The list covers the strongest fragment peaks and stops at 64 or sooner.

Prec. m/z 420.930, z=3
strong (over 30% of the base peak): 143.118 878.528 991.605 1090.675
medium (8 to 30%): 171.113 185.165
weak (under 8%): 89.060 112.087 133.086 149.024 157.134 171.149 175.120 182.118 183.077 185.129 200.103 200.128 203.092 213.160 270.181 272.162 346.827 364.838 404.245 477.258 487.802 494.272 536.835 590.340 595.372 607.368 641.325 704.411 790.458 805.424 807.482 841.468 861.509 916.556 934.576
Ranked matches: {"AVVLASLIYRR": "confident, 99%"}
PTMs: none | Formula: C58H101N17O14 | Intensity explained: 84% | Backbone bonds with an ion: 7 of 10 | Species: Homo sapiens | Stretches of unproven order: S6-L7, I8-R10
Peak identities:
y9	1090.68
y8	991.61
a2	143.12
y7	878.53
b2	171.11
int. VL-CO	185.17
y1	175.12
int. VL	213.16
y6-NH3	790.46
y6^2	404.25
immonium R-NH3	112.09
y10^2	595.37
y4-NH3	590.34
b3	270.18
y3-NH3	477.26
int. LA-CO	157.13
y6	807.48
y4	607.37
int. LA	185.13
int. LAS	272.16
y9-H2O^2	536.84

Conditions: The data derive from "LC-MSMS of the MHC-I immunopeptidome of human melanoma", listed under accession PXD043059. The sample was sourced from Homo sapiens. Recorded for this sample: extract: MHC class I immunoprecipitated peptides. The samples were not digested with a protease. MS instrument: orbitrap.